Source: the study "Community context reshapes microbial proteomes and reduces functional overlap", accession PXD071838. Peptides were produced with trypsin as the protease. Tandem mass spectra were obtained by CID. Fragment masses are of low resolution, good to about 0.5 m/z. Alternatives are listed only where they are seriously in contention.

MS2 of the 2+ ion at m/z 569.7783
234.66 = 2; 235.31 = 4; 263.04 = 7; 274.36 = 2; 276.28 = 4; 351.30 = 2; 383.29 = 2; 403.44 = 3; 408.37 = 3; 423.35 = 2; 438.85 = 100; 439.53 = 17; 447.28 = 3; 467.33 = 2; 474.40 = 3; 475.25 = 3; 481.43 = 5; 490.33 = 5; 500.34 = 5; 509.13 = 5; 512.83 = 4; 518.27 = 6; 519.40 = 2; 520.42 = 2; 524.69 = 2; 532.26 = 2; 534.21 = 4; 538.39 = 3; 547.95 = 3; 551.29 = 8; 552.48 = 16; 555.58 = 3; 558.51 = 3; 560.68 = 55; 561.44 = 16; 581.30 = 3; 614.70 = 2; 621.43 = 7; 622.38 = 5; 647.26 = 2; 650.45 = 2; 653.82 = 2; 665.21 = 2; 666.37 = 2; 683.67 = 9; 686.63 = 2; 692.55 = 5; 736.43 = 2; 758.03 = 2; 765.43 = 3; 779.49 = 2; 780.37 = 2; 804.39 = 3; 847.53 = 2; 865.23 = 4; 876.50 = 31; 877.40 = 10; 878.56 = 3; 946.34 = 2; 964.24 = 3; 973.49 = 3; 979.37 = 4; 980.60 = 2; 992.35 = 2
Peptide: DFPSAFAEVR
Match probability: 99%
Elemental formula: C52H75N13O16 | Theoretical neutral mass: 1137.5455 Da | Mass error: -3.0 ppm | Backbone bonds with an ion: 6 of 9 | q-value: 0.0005 | Protein match: Glycosyl hydrolase family 67 N-terminus (SAMN02745229_03857, A0A1M6F6W8) | Residues: 823-832 | Neutral mass: 1137.542 Da
Marked peaks:
263.04 → b2
274.36 → y2
403.44 → y3
438.85 → y8^2+
447.28 → b4
474.40 → y4
500.34 → b5-18
518.27 → b5
519.40 → b5 iso1
560.68 → precursor-18^2+
621.43 → y5
647.26 → b6-18
665.21 → b6
692.55 → y6
736.43 → b7
847.53 → b8-18
876.50 → y8
877.40 → y8 iso1